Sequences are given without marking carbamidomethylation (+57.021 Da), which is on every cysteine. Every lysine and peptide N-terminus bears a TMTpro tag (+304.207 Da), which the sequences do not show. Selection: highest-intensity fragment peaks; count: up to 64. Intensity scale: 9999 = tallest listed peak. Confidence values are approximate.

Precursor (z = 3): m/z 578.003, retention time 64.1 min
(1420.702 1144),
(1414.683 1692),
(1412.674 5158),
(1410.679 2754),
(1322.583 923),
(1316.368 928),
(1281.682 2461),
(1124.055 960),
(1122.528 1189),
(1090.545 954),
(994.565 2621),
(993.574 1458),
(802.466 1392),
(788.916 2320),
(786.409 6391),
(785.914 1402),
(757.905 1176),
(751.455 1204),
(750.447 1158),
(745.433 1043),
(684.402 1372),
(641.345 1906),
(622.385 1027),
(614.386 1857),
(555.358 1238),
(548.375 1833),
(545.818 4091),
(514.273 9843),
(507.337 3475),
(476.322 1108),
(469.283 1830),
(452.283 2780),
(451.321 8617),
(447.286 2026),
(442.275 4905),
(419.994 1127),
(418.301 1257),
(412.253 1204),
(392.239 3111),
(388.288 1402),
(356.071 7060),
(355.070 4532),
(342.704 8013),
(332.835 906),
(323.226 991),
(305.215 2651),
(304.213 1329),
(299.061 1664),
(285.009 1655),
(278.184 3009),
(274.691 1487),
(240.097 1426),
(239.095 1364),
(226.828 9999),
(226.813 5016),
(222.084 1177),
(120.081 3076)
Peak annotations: y1 +K at 451.321, y2 +Y at 614.386, y4 +ST at 802.466, b1 +H at 442.275, b2 +L at 555.358, b2(2+) at 278.184, b3 +E at 684.402, b3(2+) at 342.704, b4(2+) +V at 392.239, b8 at 1281.682, b8(2+) at 641.345, imm(F) at 120.081, whole tag at 305.215
Assignment: HLEVFSTYK
Match confidence: 99%
PTMs: only the fixed ones
Molecular formula: C69[13C]14H128N14[15N]4O21
Intensity explained: 29%
Bond coverage: 7 of 8
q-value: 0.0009
Species: Bdellovibrio bacteriovorus
Residues the ladder does not order: S6-T7

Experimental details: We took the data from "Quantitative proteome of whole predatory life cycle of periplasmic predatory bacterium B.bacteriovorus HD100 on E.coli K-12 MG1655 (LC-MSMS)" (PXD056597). The sample was taken from Bdellovibrio bacteriovorus HD100. Conditions of this sample: strain: HD100 and K-12 MG1655; material: cell pellet; genotype: wild type; medium: Ca/HEPES buffer. The proteins were cleaved with trypsin. Acquisition was done on Orbitrap Fusion Lumos.